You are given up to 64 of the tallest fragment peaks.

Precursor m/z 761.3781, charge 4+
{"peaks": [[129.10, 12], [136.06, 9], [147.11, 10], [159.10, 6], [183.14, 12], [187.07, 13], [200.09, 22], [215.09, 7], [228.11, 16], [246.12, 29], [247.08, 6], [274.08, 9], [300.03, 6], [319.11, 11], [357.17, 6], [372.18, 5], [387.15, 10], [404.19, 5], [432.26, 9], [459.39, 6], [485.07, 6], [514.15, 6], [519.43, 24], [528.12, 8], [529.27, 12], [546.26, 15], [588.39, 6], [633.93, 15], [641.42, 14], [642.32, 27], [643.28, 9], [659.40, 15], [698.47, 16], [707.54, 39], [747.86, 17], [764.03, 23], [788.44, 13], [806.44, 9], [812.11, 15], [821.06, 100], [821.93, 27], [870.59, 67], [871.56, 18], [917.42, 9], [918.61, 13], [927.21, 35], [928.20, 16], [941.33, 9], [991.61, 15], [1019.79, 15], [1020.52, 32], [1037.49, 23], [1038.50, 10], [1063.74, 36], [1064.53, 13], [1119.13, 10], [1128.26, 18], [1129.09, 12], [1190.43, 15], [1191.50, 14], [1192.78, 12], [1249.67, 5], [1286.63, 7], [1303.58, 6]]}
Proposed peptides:
1. QVGFNLEESGELVNLFNDPQRHSADVK (99%)
Molecular formula: C132H204N38O45; Mass error: -0.3 ppm; Share of listed intensity explained: 69%; Cleavages seen: 16 of 26; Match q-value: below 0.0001
Fragment annotation: y1-H2O 129.10, y1 147.11, a2 200.09, b2 228.11, y2 246.12, a4 404.19, y4 432.26, b8++ 459.39, y9++ or y5 519.43, b5-H2O 528.12, b5-NH3 529.27, b5 546.26, y11++ 633.93, b6-NH3 642.32, b6-NH3 M+1 643.28, b6 659.40, y12++ 707.54, y13++ 764.03, b7 788.44, b15-H2O++ 806.44, y14-H2O++ 812.11, y14++ 821.06, y15++ 870.59, b8 917.42, y16++ 927.21, y17++ 991.61, y9 1037.49, y9 M+1 1038.50, y19++ 1063.74, y20-H2O++ 1119.13, y20++ 1128.26, b11 1190.43, b11 M+1 1191.50, y21++ 1192.78, b12-NH3 1286.63, b12 1303.58

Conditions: Cleaved with trypsin. Which instrument and fragmentation? Orbitrap Fusion and HCD. Fragments were measured at unit resolution, so match them within 0.5 m/z.